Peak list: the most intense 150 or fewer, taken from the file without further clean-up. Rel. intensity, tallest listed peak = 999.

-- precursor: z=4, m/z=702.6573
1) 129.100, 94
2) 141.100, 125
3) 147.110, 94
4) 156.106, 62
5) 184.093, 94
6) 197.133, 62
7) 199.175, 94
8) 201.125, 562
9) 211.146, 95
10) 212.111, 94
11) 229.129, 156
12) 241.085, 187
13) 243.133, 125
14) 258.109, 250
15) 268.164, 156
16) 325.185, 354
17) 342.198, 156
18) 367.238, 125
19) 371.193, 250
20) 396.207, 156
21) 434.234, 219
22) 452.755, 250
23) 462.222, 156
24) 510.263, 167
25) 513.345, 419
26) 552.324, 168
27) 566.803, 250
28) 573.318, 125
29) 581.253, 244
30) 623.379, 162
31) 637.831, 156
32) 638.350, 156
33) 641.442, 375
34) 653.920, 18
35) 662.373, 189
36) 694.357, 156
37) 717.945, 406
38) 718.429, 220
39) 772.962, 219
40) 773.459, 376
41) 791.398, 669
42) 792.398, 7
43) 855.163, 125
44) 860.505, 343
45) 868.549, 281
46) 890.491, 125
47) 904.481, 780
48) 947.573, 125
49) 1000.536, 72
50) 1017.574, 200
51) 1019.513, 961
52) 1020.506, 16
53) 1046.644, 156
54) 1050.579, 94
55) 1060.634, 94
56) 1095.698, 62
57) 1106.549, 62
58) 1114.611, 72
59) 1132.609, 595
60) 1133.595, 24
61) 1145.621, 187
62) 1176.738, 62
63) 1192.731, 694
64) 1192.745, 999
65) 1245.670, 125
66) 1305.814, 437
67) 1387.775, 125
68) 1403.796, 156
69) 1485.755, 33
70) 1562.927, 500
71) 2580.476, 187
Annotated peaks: a2 at 201.13; int. IP at 211.15; int. LE at 243.13; int. QE at 258.11; int. PAVV at 367.24; int. IQE at 371.19; b9++ at 510.26; y5 at 513.35; b10++ at 566.80; y6 at 641.44; y13++ at 717.95; y14-H2O++ at 772.96; y14-NH3++ at 773.46; y23+++ at 860.51; y8 at 868.55; b8 at 890.49; b9 at 1019.51; y10 at 1095.70; b10-H2O at 1114.61; b10 at 1132.61; y11 at 1192.75; b11 at 1245.67; y12 at 1305.81; b13-NH3 at 1485.76; y14 at 1562.93
Putative peptide: DIPINHSLELIQELPVQNLKPAVVK
Estimated confidence: 0.90
Competing matches: nothing close
PTMs: none | Chemical formula: C128H215N33O37 | Precursor error: +1.6 ppm | Explained intensity: 51% | Backbone bonds with an ion: 12 of 24 | Observed mass: 2806.600 Da | Order taken from the database: D1-I2, P3-L8, V16-Q17, N18-L19, P21-K25

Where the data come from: The sample material stems from Dicentrarchus labrax. Sample details: run type: pooled QC. Cleaved with trypsin. Data were collected on TripleTOF 5600.